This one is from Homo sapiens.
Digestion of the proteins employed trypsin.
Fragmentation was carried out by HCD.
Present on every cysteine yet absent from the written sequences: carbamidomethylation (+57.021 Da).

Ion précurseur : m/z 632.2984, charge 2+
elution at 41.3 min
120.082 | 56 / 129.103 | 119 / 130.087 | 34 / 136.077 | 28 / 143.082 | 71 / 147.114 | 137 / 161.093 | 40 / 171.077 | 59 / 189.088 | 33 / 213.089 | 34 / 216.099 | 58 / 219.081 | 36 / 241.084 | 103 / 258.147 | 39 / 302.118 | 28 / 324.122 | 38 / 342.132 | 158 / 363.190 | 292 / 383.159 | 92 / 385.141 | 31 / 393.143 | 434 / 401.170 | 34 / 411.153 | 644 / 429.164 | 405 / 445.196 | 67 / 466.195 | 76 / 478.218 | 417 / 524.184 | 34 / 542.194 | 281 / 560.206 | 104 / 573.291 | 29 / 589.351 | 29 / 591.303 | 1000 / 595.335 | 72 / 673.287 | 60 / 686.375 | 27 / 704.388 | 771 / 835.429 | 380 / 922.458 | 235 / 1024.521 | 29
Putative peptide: (-17.03)-QETSMILDSEK, probability 99%
Error: +9.7 ppm
Matched intensity: 84%
Backbone bonds with an ion: 8 of 10
Protein's organism: Homo sapiens
Stretches of unproven order: Q1-E2, S9-E10
Identified fragments: 147.114: y1; 363.190: y3; 478.218: y4; 591.303: y5; 704.388: y6; 835.429: y7; 922.458: y8; 241.084: b2; 342.132: b3; 429.164: b4; 560.206: b5; 673.287: b6; 129.103: y1-H2O; 130.087: y1-NH3; 258.147: y2-H2O; 573.291: y5-H2O; 686.375: y6-H2O; 324.122: b3-H2O; 411.153: b4-H2O; 542.194: b5-H2O; 213.089: a2; 401.170: a4; 161.093: internal TS-CO; 171.077: internal TS-H2O; 189.088: internal TS; 219.081: internal SM; 445.196: internal LDSE